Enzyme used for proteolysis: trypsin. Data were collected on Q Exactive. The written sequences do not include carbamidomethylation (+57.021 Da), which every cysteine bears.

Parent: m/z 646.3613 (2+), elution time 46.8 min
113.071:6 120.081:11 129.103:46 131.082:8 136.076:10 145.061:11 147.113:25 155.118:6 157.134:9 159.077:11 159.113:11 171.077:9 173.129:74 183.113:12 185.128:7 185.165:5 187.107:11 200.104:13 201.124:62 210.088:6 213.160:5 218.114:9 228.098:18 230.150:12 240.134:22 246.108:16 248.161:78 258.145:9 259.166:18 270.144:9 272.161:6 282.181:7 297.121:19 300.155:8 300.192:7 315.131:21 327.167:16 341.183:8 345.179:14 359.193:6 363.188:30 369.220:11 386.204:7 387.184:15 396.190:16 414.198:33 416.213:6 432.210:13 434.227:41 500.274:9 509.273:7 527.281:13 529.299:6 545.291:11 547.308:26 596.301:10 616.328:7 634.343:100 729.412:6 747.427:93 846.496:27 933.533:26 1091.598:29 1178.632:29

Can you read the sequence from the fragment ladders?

The precursor m/z of 646.3613 at charge 2+ translates to a neutral mass of 1290.708 Da.

y series read C-terminus first; origin at water plus a proton (19.018):
y1 147.113: +128.095 = K
y2 248.161: +101.048 = T
y3 363.188: +115.027 = D
y4 434.227: +71.039 = A
y5 547.308: +113.081 = L/I
y6 634.343: +87.035 = S
y7 747.427: +113.084 = L/I
y8 846.496: +99.069 = V
y9 933.533: +87.037 = S
y11 1091.598: +158.065 = a gap that could be A + S, or G + T
y12 1178.632: +87.034 = S
Final y -> MH+: 113.08 = L/I

Beginning at a proton (1.007), read the b ions from the N-terminus:
b2 201.124: +200.117 = a gap that could be L/I + S, or T + V
b3 258.145: +57.021 = G
b4 359.193: +101.048 = T
b? 545.291: +186.098 = a gap that could be W, or S + V

The matching peptide is ISGTSVISLADTK; 1290.703 Da is its calculated mass. The steps do not tell L from I, so the letters chosen there are not shown by the ladders.

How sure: 0.99
Peak assignments: 147.113 (y1), 248.161 (y2), 363.188 (y3), 434.227 (y4), 547.308 (y5), 634.343 (y6), 747.427 (y7), 846.496 (y8), 933.533 (y9), 1091.598 (y11), 1178.632 (y12), 201.124 (b2), 258.145 (b3), 359.193 (b4), 545.291 (b6), 129.103 (y1-H2O), 345.179 (y3-H2O), 416.213 (y4-H2O), 529.299 (y5-H2O), 616.328 (y6-H2O), 729.412 (y7-H2O), 509.273 (y10-NH3²⁺), 183.113 (b2-H2O), 240.134 (b3-H2O), 341.183 (b4-H2O), 527.281 (b6-H2O), 173.129 (a2), 230.150 (a3), 131.082 (internal-GT-CO), 145.061 (internal-SG), 157.134 (internal-LA-CO), 159.077 (internal-GT), 159.113 (internal-SV-CO), 185.128 (internal-LA), 185.165 (internal-VI-CO), 187.107 (internal-SV), 213.160 (internal-VI), 228.098 (internal-SGT-H2O), 246.108 (internal-SGT), 272.161 (internal-SLA), 282.181 (internal-SVI-H2O), 300.155 (internal-LAD), 300.192 (internal-SVI)